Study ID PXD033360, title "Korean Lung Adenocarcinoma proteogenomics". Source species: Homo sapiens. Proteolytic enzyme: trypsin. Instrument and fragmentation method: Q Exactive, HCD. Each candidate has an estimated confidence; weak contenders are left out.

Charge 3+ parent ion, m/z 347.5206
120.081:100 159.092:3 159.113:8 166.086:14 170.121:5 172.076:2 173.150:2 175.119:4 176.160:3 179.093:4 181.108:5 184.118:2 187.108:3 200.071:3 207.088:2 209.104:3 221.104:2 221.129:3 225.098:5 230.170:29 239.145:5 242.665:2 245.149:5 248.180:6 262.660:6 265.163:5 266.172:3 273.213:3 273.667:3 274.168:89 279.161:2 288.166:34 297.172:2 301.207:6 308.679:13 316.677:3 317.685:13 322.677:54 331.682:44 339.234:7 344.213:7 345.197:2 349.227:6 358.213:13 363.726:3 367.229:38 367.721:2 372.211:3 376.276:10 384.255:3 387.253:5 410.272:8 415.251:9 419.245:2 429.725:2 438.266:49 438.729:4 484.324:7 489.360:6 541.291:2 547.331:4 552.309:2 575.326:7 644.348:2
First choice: [TMT6plex]-HAHSVNF (favoured, 70%)
Labelled peaks:
mz,ion
120.08,imm. F
159.11,int(SV-CO)
166.09,y1
181.11,int(AH-CO)
184.12,b1 2+
187.11,int(SV)
207.09,int(HS-H2O)
209.10,int(AH)
225.10,int(HS)
230.17,cleaved tag
279.16,b3-H2O 2+
288.17,b3 2+
322.68,b4-H2O 2+
331.68,b4 2+
339.23,a1
367.23,b1
372.21,b5-H2O 2+
410.27,a2
429.73,b6-NH3 2+
438.27,b2
547.33,a3
575.33,b3
644.35,b4-H2O